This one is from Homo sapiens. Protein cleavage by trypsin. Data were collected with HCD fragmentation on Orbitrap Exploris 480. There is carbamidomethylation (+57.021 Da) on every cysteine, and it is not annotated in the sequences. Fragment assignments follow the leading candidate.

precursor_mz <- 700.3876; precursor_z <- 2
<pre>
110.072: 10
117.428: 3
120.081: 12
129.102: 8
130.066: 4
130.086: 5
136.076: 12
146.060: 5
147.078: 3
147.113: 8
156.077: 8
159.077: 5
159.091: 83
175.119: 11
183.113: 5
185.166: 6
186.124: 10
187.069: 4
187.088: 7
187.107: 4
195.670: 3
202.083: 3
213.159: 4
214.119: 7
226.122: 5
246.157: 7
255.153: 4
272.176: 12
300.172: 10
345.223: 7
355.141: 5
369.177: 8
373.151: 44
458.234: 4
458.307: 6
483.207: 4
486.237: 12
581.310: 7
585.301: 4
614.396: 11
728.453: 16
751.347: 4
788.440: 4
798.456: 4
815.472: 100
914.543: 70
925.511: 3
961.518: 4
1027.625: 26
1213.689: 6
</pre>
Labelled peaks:
y_1: 175.119
y_2: 246.157
y_3: 345.223
y_4: 458.307
y_6: 614.396
y_7: 728.453
y_8: 815.472
y_9: 914.543
y_10: 1027.625
y_11: 1213.689
b_2: 187.069
b_3: 373.151
b_4: 486.237
b_5: 585.301
y_8-NH3: 798.456
b_3-H2O: 355.141
a_2: 159.077
internal LV-CO: 185.166
internal VS: 187.107
internal SN: 202.083
internal LV: 213.159
internal WL-CO: 272.176
internal WL: 300.172
immonium W: 159.091
Call: GEWLVSNGVLVAR (99%)
Chemical formula: C63H102N18O18
Theoretical neutral mass: 1398.7619 Da
Bond coverage: 10 of 12
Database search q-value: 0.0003
Protein: Cytosolic phospholipase A2 beta (PLA2G4B, P0C869)
Species: Homo sapiens
Precursor neutral mass: 1398.761 Da
Order not shown by the fragments: G1-E2, G8-V9